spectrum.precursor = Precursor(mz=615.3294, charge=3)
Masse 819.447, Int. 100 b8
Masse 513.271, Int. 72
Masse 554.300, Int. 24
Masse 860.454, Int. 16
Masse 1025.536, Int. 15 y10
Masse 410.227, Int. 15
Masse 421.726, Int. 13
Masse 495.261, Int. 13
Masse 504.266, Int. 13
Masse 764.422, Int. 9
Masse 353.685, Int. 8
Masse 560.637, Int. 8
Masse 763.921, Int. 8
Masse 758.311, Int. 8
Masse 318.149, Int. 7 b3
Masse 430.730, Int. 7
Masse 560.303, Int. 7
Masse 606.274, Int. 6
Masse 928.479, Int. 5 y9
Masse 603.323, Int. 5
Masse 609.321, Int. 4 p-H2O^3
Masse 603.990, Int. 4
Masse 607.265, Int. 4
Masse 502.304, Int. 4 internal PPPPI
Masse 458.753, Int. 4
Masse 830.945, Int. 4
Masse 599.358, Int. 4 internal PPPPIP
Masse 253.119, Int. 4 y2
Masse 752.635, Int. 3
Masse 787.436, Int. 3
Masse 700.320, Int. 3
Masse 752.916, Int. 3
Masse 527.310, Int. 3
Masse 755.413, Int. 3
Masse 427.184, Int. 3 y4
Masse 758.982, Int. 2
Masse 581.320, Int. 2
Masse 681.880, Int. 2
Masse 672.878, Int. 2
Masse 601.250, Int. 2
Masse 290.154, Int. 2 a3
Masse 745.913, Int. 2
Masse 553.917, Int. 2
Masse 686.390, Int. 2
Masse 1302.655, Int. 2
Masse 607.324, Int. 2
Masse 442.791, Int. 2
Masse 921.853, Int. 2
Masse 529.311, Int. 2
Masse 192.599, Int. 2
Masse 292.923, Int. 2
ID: M[Oxidation]GLPPPPIPPPPPLSSSF
Probability correct: 90%
Theoretical neutral mass: 1842.9590 Da
Explained intensity: 33%
Bond coverage: 5 of 17
Species: Mus musculus
Measured neutral mass: 1842.966 Da

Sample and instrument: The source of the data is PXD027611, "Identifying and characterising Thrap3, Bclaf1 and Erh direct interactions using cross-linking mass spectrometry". Sample origin: Mus musculus. Recorded for this sample: strain: mouse embryonic stem cells; material: nuclear extract; treatment: DSSO cross-linking; extract: anti-ARID1A immunoprecipitation, high-pH reversed-phase fractionated. Enzyme used for proteolysis: trypsin. The instrument was Orbitrap Fusion Lumos, and the fragmentation method was CID.